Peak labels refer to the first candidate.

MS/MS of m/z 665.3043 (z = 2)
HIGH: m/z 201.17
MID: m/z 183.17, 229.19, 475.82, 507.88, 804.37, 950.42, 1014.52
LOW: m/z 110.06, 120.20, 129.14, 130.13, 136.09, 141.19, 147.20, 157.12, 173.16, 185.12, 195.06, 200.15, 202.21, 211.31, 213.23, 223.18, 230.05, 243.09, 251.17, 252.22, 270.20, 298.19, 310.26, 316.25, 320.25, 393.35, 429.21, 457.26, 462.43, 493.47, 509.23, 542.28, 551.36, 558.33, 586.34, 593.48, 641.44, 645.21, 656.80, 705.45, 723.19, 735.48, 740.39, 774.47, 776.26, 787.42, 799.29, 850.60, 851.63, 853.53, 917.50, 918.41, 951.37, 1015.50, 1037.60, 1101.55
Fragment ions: 129.14 y1-H2O, 136.09 immonium Y, 147.20 y1, 201.17 a2, 211.31 b2-H2O, 229.19 b2, 298.19 b3-H2O, 310.26 y2, 316.25 b3, 457.26 y3, 507.88 y7^2, 551.36 y8^2, 586.34 y4, 787.42 y5-NH3, 804.37 y5, 917.50 y6, 918.41 y6 iso1, 1014.52 y7, 1015.50 y7 iso1, 1101.55 y8
Call: DLSPLW[+31.9898]EM[+15.9949]YK, probability 0.90
Modified residues: dioxidation on W6 and oxidation on M8 | Monoisotopic mass: 1328.5959 Da | Cleavages seen: 8 of 9 | Observed mass: 1328.594 Da

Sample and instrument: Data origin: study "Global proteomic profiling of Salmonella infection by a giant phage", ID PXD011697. Sample conditions: organism: Salmonella enterica serovar Typhimurium; material: cells; medium: M9CA medium with glucose. The proteins underwent trypsin digestion. The measurements were made on Orbitrap Fusion Lumos. MS2 resolution: low (0.5 m/z tolerance).